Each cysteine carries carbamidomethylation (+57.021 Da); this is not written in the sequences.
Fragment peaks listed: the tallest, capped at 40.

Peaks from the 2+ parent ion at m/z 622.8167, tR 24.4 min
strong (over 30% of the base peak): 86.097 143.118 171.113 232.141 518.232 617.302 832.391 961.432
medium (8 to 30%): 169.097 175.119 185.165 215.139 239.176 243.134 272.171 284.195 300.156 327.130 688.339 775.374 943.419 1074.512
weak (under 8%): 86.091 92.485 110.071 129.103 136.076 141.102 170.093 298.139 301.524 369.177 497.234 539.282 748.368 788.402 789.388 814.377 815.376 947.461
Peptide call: AVIEGSAVGNDGR (confidence 99%)
PTMs: none | Molecular formula: C50H85N17O20 | Mass error: +2.5 ppm | Explained intensity: 83% | Bond coverage: 9 of 12 | Precursor neutral mass: 1243.619 Da | Order taken from the database: A1-V2, G9-D11
Labelled peaks: 86.097 [imm L/I], 143.118 [a2], 171.113 [b2], 175.119 [y1], 215.139 [int(IE-CO)], 232.141 [y2], 243.134 [int(IE)], 284.195 [b3], 300.156 [int(IEG)], 518.232 [y5], 539.282 [b6-H2O], 617.302 [y6], 688.339 [y7], 775.374 [y8], 814.377 [y9-H2O], 815.376 [y9-H2O isotope], 832.391 [y9], 943.419 [y10-H2O], 961.432 [y10], 1074.512 [y11]

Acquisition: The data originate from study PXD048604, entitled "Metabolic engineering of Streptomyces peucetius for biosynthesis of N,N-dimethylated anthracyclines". The specimen is from Streptomyces peucetius subsp. caesius. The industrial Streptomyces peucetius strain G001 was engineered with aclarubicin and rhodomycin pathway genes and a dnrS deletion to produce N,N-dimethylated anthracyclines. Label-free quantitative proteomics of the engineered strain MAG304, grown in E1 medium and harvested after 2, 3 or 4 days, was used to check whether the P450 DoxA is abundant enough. The peptides result from digestion with trypsin. Instrument used: Q Exactive HF. Fragmentation used: HCD.